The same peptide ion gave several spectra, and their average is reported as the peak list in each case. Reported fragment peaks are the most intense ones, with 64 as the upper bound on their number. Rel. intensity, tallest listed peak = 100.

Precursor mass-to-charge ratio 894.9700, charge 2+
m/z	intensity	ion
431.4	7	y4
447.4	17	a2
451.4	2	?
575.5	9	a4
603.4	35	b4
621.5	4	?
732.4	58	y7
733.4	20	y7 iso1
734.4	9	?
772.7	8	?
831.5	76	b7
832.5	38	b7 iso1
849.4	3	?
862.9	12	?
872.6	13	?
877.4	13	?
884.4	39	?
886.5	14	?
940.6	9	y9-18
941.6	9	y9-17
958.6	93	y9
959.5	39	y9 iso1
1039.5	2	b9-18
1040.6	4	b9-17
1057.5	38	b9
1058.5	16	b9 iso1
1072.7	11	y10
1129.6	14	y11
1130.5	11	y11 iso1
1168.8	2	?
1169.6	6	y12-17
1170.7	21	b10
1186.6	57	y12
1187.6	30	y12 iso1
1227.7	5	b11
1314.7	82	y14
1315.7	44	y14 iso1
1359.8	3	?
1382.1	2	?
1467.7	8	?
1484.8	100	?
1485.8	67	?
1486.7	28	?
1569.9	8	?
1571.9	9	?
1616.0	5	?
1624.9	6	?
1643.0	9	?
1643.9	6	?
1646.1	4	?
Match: [iTRAQ8plex]-GLGAGGNPEIGMNAAR (99%)
Chemical formula: C67[13C]7H125N24[15N]O24S
Intensity explained: 67%
Source protein: Cell division protein FtsZ homolog 2-1, chloroplastic (FTSZ2-1, O82533)
Position in protein: 177-192
Organism: Arabidopsis thaliana

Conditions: In terms of species, the sample is from Arabidopsis thaliana. Fragmentation was done with CID. Fragment masses are of low resolution, good to about 0.5 m/z.